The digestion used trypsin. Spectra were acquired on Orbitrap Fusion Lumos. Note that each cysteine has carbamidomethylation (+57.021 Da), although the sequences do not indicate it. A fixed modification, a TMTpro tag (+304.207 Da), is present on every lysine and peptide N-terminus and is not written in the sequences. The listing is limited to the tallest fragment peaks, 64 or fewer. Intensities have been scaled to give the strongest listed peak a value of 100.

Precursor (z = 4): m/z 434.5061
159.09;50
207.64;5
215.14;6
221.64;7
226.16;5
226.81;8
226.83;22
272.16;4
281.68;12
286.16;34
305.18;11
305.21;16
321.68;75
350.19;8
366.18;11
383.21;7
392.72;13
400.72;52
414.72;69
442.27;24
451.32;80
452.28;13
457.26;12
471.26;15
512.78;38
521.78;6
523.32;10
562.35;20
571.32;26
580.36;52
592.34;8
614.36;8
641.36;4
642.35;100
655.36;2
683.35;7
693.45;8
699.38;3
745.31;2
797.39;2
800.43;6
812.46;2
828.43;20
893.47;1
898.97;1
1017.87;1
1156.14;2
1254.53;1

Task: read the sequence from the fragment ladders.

Precursor m/z 434.5061 at 4+ works out to 1733.995 Da neutral mass.

For the y series, read from the C-terminus and start from water plus a proton (19.018):
y1 451.32: +432.30 = K(+304.21)
y2 580.36: +129.04 = E
y3 693.45: +113.09 = L/I
Interval from the last y ion to the full peptide (MH+): 1041.55 = a gap, not read here

Stepping through the b ions from the N-terminus, beginning from a proton (1.007):
b1 442.27: +441.26 = H with the terminal +304.21
b2 571.32: +129.05 = E
b3 642.35: +71.03 = A
b4 828.43: +186.08 = W

Across the two ladders, b 828.43 to the complement of y 693.45: 214.13 = a gap, perhaps L/I + T

From these steps alone: HEAW[gap 214.13]LEK. L stands for leucine or isoleucine, which have the same mass.

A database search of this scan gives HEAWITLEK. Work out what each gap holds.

214.13 = IT (calculated 214.132)
Its calculated mass is 1733.996 Da, and the precursor gives 1733.995.

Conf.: confident
Marked peaks:
imm W 159.09
internal IT 215.14
b1++ 221.64
y1++ 226.16
y2-H2O++ 281.68
b2++ 286.16
tag ion 305.21
b3++ 321.68
b4++ 414.72
b1 442.27
y1 451.32
internal ITLE 457.26
b5++ 471.26
b6-H2O++ 512.78
b6++ 521.78
y2-H2O 562.35
b2 571.32
y2 580.36
a3 614.36
b3 642.35
y3 693.45
a4 800.43
b4 828.43